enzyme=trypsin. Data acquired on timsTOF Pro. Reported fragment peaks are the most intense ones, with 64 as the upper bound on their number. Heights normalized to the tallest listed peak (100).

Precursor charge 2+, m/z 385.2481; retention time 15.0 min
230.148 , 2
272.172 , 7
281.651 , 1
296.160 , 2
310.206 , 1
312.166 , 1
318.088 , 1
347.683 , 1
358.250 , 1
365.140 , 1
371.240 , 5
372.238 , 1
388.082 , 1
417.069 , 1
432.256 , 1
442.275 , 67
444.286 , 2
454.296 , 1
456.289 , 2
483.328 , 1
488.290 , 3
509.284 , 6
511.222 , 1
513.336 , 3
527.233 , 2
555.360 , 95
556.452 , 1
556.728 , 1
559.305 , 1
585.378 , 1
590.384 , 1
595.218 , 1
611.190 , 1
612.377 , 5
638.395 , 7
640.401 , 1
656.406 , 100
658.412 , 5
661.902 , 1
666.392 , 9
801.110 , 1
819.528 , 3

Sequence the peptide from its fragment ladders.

At charge 2+, a precursor m/z of 385.2481 gives a neutral mass of 768.482 Da.

y series (read from the C-terminus; start 19.018, water plus a proton):
y2 272.172: +253.154 = possibly P + R
y3 371.240: +99.068 = V
y4 442.275: +71.035 = A
y5 555.360: +113.085 = L/I
y6 656.406: +101.046 = T
Final y -> MH+: 113.08 = L/I

What the steps support is LTLAV(253.154 Da); they leave the rest open. Leu and Ile weigh the same, so both are written L.

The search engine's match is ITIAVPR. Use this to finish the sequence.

The gap of 253.154 is PR, calculated 253.154.
Whole peptide: calculated 768.486 Da, measured 768.482.

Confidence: 99%
Peak identities: 656.406: y6+, 555.360: y5+, 442.275: y4+, 638.395: y6-H2O+, 272.172: y2+, 371.240: y3+